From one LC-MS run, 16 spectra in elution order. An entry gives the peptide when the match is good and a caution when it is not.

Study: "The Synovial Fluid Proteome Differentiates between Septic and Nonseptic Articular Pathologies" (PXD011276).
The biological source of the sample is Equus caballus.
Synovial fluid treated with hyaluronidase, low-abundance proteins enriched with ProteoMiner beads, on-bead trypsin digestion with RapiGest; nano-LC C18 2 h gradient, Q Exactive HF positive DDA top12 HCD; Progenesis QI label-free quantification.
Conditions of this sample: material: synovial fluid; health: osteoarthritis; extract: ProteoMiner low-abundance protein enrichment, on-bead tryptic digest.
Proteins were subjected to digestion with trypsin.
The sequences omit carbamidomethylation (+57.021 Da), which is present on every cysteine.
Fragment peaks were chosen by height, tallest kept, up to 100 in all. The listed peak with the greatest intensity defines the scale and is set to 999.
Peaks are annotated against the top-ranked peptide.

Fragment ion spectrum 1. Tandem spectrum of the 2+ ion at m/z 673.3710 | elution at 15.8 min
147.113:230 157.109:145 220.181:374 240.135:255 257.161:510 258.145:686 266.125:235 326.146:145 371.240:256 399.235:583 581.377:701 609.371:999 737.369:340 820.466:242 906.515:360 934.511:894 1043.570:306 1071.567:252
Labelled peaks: 147.113: y1; 257.161: y2-H2O; 258.145: y2-NH3; 266.125: internal HQ; 326.146: internal PNN; 371.240: a3; 399.235: b3; 581.377: a5; 609.371: b5; 737.369: y6; 820.466: b7; 906.515: a8; 934.511: b8; 1043.570: a9; 1071.567: b9
Potential peptides: {"RIEPIPNNHQK": "firm, 99%"}
Chemical formula: C58H96N20O17
Share of listed intensity explained: 90%
Measured neutral mass: 1344.727 Da
Order not fixed by the main ion series: R1-E3, P4-I5, P6-N7

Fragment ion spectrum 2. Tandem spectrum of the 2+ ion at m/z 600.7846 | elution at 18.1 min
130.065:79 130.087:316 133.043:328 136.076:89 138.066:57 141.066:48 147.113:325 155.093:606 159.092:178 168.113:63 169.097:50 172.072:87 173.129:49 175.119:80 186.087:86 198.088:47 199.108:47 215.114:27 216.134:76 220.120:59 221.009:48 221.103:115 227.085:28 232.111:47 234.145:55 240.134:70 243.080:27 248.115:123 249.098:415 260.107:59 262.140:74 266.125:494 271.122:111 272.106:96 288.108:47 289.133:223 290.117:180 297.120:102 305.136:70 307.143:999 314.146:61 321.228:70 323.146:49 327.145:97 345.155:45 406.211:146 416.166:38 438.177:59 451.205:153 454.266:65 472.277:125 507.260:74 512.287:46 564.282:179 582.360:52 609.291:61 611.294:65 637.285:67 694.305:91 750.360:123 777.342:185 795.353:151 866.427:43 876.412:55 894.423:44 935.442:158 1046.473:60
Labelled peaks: 130.087: y1-NH3; 133.043: Imm-C(cam); 147.113: y1; 159.092: Imm-W; 186.087: internal QG; 232.111: internal VC-CO; 248.115: b2-H2O; 249.098: b2-NH3; 260.107: internal VC; 266.125: b2; 289.133: y2-H2O; 290.117: y2-NH3; 305.136: b3-H2O; 307.143: y2; 314.146: internal QGQ; 323.146: b3; 327.145: internal WGT-H2O; 345.155: internal WGT; 406.211: y3; 451.205: b4; 507.260: y4; 564.282: y5; 609.291: a5; 637.285: b5; 694.305: b6; 750.360: y6; 777.342: b7-H2O; 795.353: b7; 866.427: a8; 876.412: b8-H2O; 894.423: b8; 935.442: y8; 1046.473: y9-NH3
Potential peptides: {"HQGQWGTVCK": "firm, 99%"}
Chemical formula: C51H77N17O15S
Share of listed intensity explained: 67%
Measured neutral mass: 1199.555 Da
Order not fixed by the main ion series: H1-Q2

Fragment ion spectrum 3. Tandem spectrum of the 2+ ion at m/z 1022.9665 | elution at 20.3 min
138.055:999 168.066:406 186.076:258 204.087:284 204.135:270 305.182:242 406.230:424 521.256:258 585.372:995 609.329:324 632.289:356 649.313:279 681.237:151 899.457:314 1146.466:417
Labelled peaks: 204.135: y2; 305.182: y3; 406.230: y4; 521.256: y5; 632.289: y6-NH3; 649.313: y6; 899.457: y8; 1146.466: b9
Potential peptides: {"CQEPCRDTVHIQDTTGK": "good, 90%"}
Chemical formula: C81H133N27O31S2
Share of listed intensity explained: 43%
Measured neutral mass: 2043.918 Da
Order not fixed by the main ion series: C1-V9, H10-I11, G16-K17

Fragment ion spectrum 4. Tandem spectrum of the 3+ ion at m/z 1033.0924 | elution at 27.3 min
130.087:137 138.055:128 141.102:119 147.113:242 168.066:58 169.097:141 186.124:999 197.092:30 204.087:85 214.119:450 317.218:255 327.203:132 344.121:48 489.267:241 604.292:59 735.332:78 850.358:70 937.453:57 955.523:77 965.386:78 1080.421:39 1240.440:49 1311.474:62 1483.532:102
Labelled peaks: 130.087: y1-NH3; 147.113: y1; 186.124: a2; 197.092: b2-NH3; 214.119: b2; 317.218: y3; 327.203: b3; 344.121: internal NND; 489.267: y5; 604.292: y6; 735.332: y7; 850.358: y8; 965.386: y9; 1080.421: y10; 1240.440: y11; 1311.474: y12; 1483.532: y14
Potential peptides: {"NVLNNDQKDTDGDGKGDACDDDMDGDGIK": "good, 90%"}
Chemical formula: C119H189N37O56S2
Share of listed intensity explained: 82%
Measured neutral mass: 3096.255 Da
Order not fixed by the main ion series: N1-V2, N4-K15, G16-D17, G25-D26, G27-I28

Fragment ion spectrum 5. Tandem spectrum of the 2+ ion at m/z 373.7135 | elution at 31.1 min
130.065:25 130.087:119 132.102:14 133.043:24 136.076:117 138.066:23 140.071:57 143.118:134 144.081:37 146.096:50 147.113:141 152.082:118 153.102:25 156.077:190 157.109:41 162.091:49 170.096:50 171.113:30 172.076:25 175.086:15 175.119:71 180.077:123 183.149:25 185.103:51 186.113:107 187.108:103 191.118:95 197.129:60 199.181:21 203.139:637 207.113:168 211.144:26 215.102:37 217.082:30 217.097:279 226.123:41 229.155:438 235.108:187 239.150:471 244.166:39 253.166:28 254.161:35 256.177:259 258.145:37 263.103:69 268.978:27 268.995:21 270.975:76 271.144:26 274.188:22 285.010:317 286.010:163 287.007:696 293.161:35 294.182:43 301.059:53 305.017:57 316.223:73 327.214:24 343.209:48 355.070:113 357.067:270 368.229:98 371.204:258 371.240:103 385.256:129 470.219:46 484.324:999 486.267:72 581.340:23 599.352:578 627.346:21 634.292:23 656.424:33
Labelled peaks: no assignments
Potential peptides: unidentified
Measured neutral mass: 745.412 Da

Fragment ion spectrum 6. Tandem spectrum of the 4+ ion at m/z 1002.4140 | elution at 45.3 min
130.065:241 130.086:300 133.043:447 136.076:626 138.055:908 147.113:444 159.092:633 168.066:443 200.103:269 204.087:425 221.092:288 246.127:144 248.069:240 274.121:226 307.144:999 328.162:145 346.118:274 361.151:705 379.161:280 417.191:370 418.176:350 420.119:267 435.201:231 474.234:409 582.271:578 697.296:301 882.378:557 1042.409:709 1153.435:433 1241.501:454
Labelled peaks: 130.086: y1-NH3; 133.043: Imm-C(cam); 136.076: Imm-Y; 147.113: y1; 159.092: Imm-W; 200.103: internal QA; 221.092: b2; 246.127: internal IC-CO; 248.069: internal CS; 274.121: internal IC; 307.144: y2; 328.162: internal QQA; 346.118: internal QCG; 361.151: b4-H2O; 379.161: b4; 417.191: y3-H2O; 418.176: y3-NH3; 420.119: internal CSGD; 435.201: y3; 474.234: b5-H2O; 582.271: y4; 697.296: y5; 882.378: y7; 1042.409: y8; 1153.435: y9-NH3; 1241.501: y10
Potential peptides: {"YGGTICSGDVWDQASCHSPASCLQQAQCGQDFQCK": "good, 90%"}
Chemical formula: C163H244N50O59S5
Share of listed intensity explained: 84%
Measured neutral mass: 4005.627 Da
Order not fixed by the main ion series: Y1-G2, G3-T4, I5-Q25, A26-Q27, G29-Q30

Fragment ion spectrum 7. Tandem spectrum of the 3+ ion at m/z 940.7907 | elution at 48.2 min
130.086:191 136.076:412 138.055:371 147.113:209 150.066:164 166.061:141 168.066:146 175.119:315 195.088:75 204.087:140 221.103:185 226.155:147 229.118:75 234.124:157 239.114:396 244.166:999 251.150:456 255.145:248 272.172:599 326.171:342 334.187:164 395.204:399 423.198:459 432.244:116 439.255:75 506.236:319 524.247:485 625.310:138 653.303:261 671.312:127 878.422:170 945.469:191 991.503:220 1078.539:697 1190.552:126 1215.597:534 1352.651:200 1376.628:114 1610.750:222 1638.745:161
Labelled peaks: 175.119: y1; 221.103: internal HT-H2O; 229.118: internal DI; 239.114: internal HT; 251.150: internal IH; 255.145: y2-NH3; 272.172: y2; 326.171: internal PLD; 395.204: a4; 423.198: b4; 439.255: internal PLDL; 506.236: b5-H2O; 524.247: b5; 653.303: b6-H2O; 671.312: b6; 878.422: y8; 991.503: y9; 1078.539: y10; 1215.597: y11; 1352.651: y12
Potential peptides: {"GDIHTFPLDLSNSAHHSLSSMMAVPR": "good, 90%"}
Chemical formula: C121H190N36O38S2
Share of listed intensity explained: 60%
Measured neutral mass: 2819.350 Da
Order not fixed by the main ion series: G1-H4, P7-A14, S19-V24

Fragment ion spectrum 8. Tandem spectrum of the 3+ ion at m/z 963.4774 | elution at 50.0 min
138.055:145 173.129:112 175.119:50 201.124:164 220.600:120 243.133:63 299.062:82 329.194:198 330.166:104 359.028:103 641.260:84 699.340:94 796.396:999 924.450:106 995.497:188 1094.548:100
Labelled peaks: 173.129: internal SI-CO; 175.119: y1; 201.124: internal SI; 243.133: internal LE; 329.194: y3; 330.166: internal SLE; 641.260: b6; 699.340: y7; 796.396: y8; 924.450: y9; 995.497: y10; 1094.548: y11
Potential peptides: {"ATFSSM[Oxidation]PQAASISAVSLEVAQPGPSEGPR": "good, 90%"}
Chemical formula: C123H198N34O44S
Share of listed intensity explained: 83%
Measured neutral mass: 2887.410 Da
Order not fixed by the main ion series: A1-M6, P7-E18, G23-E26, G27-P28

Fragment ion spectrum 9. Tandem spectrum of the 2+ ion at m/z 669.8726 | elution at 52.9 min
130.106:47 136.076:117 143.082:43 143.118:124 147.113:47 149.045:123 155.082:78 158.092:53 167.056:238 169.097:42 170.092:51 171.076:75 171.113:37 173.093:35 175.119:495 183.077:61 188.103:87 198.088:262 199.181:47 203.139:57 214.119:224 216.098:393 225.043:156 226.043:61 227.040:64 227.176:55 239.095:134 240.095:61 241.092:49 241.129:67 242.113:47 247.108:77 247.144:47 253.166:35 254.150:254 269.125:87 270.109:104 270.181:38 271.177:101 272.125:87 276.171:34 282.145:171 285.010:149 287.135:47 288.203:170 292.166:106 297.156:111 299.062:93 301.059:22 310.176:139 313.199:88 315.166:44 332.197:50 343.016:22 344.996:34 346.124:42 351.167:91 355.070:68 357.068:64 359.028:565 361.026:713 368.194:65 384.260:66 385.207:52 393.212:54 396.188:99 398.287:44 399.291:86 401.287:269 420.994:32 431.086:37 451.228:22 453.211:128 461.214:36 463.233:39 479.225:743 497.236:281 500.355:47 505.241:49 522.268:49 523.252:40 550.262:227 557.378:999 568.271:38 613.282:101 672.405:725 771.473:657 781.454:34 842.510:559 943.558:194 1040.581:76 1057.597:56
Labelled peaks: 143.118: internal AV-CO; 155.082: a2; 158.092: y1-NH3; 171.113: internal AV; 173.093: internal TA; 175.119: y1; 183.077: b2; 188.103: internal NT-CO; 198.088: internal NT-H2O; 199.181: internal II-CO; 214.119: internal VN; 216.098: internal NT; 227.176: internal II; 254.150: a3; 269.125: internal NTA-H2O; 270.181: internal GVI; 271.177: y2-NH3; 272.125: internal VDG; 282.145: b3; 287.135: internal NTA; 288.203: y2; 297.156: internal VNT-H2O; 315.166: internal VNT; 368.194: a4; 384.260: y3-NH3; 385.207: internal DGVI; 396.188: b4; 401.287: y3; 479.225: b5-H2O; 497.236: b5; 500.355: y4; 550.262: b6-H2O; 557.378: y5; 568.271: b6; 672.405: y6; 771.473: y7; 842.510: y8; 943.558: y9; 1040.581: y10-NH3; 1057.597: y10
Potential peptides: {"[Gln->pyro-Glu]-QAVNTAVDGVIIR": "firm, 99%"}
Chemical formula: C58H99N17O19
Share of listed intensity explained: 63%
Measured neutral mass: 1337.731 Da
Order not fixed by the main ion series: Q1-A2

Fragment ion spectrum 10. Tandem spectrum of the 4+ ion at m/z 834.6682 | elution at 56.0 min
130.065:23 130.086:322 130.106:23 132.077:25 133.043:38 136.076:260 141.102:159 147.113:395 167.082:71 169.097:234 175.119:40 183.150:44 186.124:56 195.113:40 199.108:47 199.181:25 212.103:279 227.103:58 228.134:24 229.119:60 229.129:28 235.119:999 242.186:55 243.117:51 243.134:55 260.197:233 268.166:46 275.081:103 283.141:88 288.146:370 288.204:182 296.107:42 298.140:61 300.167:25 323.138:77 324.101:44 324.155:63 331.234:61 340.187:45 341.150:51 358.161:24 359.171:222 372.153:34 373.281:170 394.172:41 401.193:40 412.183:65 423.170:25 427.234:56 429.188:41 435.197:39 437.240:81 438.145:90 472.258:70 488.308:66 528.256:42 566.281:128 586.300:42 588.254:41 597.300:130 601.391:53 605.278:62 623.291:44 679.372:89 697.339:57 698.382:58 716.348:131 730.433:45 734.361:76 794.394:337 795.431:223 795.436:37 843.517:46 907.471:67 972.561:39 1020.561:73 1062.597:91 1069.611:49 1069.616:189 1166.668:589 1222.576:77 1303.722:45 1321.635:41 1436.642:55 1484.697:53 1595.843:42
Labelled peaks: 130.086: y1-NH3; 133.043: Imm-C(cam); 136.076: Imm-Y; 141.102: internal PA-CO; 147.113: y1; 169.097: internal PA; 186.124: internal GK; 195.113: internal PP; 199.108: internal PE-CO; 212.103: internal PN; 227.103: internal PE; 228.134: internal LN; 229.119: internal ID; 235.119: b2; 242.186: y2-H2O; 243.134: internal EI; 260.197: y2; 275.081: internal NC; 288.146: b3-H2O; 296.107: internal CY-CO; 298.140: internal PAE; 300.167: internal NGK; 324.101: internal CY; 324.155: internal PPE; 340.187: internal PEI; 358.161: internal EID; 359.171: b7-NH3++; 372.153: internal AENG; 373.281: y3; 412.183: internal PAEN; 423.170: internal CYV; 429.188: internal SGFH; 435.197: b4; 437.240: internal PPEI; 438.145: internal NCY; 472.258: internal PNFL; 488.308: y4; 566.281: internal PPEIE; 586.300: internal PNFLN; 588.254: b6-H2O; 597.300: internal PAENGK; 601.391: y5; 697.339: internal PEIEID; 716.348: b7-H2O; 730.433: y6; 734.361: b7; 843.517: y7; 972.561: y8; 1069.616: y9; 1166.668: y10; 1303.722: y11
Potential peptides: {"HPAENGKPNFLNCYVSGFHPPEIEIDLLK": "firm, 99%"}
Chemical formula: C152H227N39O44S
Share of listed intensity explained: 73%
Measured neutral mass: 3334.644 Da
Order not fixed by the main ion series: H1-P2, A3-E4, N5-K7, P8-F18

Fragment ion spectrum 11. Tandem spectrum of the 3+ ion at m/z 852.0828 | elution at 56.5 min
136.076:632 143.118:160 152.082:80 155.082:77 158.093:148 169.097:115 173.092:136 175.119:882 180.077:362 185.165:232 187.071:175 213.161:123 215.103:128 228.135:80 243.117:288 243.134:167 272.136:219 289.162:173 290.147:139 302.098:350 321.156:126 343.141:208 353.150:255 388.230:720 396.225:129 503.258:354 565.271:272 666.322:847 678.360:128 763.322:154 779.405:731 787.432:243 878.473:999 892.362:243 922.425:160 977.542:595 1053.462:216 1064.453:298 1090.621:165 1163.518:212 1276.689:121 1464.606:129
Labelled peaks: 136.076: Imm-Y; 155.082: internal TA-H2O; 158.093: y1-NH3; 173.092: internal TA; 175.119: y1; 185.165: internal LV-CO; 187.071: internal GE; 213.161: internal LV; 215.103: internal VD; 243.134: internal LE; 272.136: y2-NH3; 289.162: y2; 302.098: internal DGE; 388.230: y3; 503.258: y4; 666.322: y5; 763.322: b6; 779.405: y6; 878.473: y7; 892.362: b7; 977.542: y8; 1064.453: b9; 1090.621: y9; 1163.518: b10; 1276.689: y11; 1464.606: b13
Potential peptides: {"KCSNCLETAVDGELVVLYDVNR": "firm, 99%"}
Chemical formula: C107H176N30O38S2
Share of listed intensity explained: 75%
Measured neutral mass: 2553.227 Da
Order not fixed by the main ion series: K1-L6, T8-A9, G12-E13

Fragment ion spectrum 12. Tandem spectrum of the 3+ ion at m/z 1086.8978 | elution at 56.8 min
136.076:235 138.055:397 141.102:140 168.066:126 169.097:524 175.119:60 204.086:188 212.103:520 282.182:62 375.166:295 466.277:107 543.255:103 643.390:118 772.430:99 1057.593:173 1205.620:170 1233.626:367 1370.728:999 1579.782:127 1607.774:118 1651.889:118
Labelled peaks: 136.076: Imm-Y; 141.102: internal PA-CO; 169.097: internal PA; 175.119: y1; 212.103: internal PN; 282.182: internal PAI; 375.166: internal PNY; 543.255: internal PNYPA; 643.390: y5; 772.430: y6; 1057.593: y9; 1205.620: a11; 1233.626: b11; 1370.728: y12; 1579.782: a14; 1607.774: b14; 1651.889: y15
Potential peptides: {"VNSAYQDRVSLPNYPAIPTDATLELQNLR": "good, 90%"}
Chemical formula: C143H228N40O47
Share of listed intensity explained: 84%
Measured neutral mass: 3257.672 Da
Order not fixed by the main ion series: V1-L11, P12-Y14, P15-I17, P18-D20, A21-L23, L25-L28

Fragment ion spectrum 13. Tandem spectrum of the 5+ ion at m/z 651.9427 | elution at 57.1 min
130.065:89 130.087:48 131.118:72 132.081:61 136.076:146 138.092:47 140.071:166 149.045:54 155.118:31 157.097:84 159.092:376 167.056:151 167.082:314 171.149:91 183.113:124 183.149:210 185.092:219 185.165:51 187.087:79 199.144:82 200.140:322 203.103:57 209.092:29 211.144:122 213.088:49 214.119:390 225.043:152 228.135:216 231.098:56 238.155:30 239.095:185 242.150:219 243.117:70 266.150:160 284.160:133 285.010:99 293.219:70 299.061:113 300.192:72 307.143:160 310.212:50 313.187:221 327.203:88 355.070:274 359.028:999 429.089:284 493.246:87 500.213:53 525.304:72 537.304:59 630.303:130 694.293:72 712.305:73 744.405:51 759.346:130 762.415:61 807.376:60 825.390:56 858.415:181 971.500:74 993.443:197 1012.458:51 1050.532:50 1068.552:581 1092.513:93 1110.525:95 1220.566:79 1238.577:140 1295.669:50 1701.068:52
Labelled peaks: 130.087: y1-NH3; 159.092: Imm-W; 203.103: a2; 213.088: b2-H2O; 231.098: b2; 266.150: internal PSV-H2O; 284.160: internal PSV; 300.192: internal SVL; 307.143: y2; 310.212: internal PIV; 313.187: internal VVN; 327.203: internal QVV; 493.246: y4; 500.213: b4-H2O; 525.304: internal PSVLQ; 630.303: y5; 694.293: b6-H2O; 712.305: b6; 759.346: y6; 807.376: b7-H2O; 825.390: b7; 858.415: y7; 971.500: y8; 993.443: b9-H2O; 1050.532: y9-H2O; 1068.552: y9; 1092.513: b10-H2O; 1110.525: b10; 1220.566: b11-H2O; 1238.577: b11; 1295.669: y11
Potential peptides: {"ETWTGHIGEVQPSVLQVVNLPIVEHSVCK": "good, 90%"}
Chemical formula: C145H231N39O44S
Share of listed intensity explained: 39%
Measured neutral mass: 3254.677 Da
Order not fixed by the main ion series: E1-T2, W3-H6, G8-V10, P12-V18, N19-L20, S26-V27, C28-K29

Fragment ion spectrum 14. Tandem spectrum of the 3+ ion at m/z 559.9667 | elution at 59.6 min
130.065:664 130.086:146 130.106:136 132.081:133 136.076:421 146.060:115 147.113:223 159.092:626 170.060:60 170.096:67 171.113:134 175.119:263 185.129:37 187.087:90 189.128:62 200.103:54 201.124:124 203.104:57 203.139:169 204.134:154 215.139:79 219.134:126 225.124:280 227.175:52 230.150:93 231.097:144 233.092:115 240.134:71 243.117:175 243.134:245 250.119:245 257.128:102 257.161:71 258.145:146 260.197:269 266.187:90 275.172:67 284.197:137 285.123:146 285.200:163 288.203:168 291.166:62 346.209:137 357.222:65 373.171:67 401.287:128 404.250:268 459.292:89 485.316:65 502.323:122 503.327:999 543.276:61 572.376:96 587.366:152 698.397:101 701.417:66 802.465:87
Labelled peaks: 130.086: y1-NH3; 147.113: y1; 159.092: Imm-W; 187.087: b3++; 230.150: y4++; 257.161: y2-H2O; 258.145: y2-NH3; 275.172: y2; 346.209: y3; 373.171: b3; 459.292: y4; 543.276: b5; 572.376: y5; 701.417: y6; 802.465: y7
Potential peptides: {"DKEVAFWTELLAQK": "firm, 99%"}
Chemical formula: C78H120N18O23
Share of listed intensity explained: 22%
Measured neutral mass: 1676.878 Da
Order not fixed by the main ion series: D1-E3, V4-A5, F6-W7

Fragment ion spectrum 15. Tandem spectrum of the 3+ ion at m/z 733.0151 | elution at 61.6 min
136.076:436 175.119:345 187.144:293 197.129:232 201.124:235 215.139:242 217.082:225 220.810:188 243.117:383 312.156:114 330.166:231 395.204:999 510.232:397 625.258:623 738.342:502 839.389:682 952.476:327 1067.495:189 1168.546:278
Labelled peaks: 136.076: Imm-Y; 175.119: y1; 187.144: internal IT-CO; 197.129: internal IT-H2O; 201.124: internal SL; 215.139: internal IT; 217.082: internal TD; 312.156: internal ITD-H2O; 330.166: internal ITD; 395.204: y3; 510.232: y4; 625.258: y5; 738.342: y6; 839.389: y7; 952.476: y8; 1067.495: y9; 1168.546: y10
Potential peptides: {"GGSDNDASLVITDLTLDDYGR": "good, 90%"}
Chemical formula: C91H145N25O38
Share of listed intensity explained: 92%
Measured neutral mass: 2196.023 Da
Order not fixed by the main ion series: G1-I11, Y19-G20

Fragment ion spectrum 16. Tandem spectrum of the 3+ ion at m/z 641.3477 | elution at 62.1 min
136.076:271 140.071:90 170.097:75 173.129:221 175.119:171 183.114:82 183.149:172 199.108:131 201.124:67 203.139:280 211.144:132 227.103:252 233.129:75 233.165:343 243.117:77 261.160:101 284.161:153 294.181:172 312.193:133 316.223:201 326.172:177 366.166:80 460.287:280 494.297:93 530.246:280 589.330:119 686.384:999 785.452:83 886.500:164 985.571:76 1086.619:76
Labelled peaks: 136.076: Imm-Y; 173.129: internal TV-CO; 175.119: y1; 183.114: internal TV-H2O; 183.149: internal PI-CO; 199.108: internal PE-CO; 201.124: internal TV; 211.144: internal PI; 227.103: internal PE; 233.165: a2; 261.160: b2; 294.181: internal PIT-H2O; 312.193: internal PIT; 326.172: internal VPE; 460.287: y4; 589.330: y5; 686.384: y6; 785.452: y7; 886.500: y8; 985.571: y9; 1086.619: y10
Potential peptides: {"LFDSYPITVTVPEVVSR": "firm, 99%"}
Chemical formula: C89H140N20O27
Share of listed intensity explained: 75%
Measured neutral mass: 1921.021 Da
Order not fixed by the main ion series: L1-F2, D3-I7, V14-S16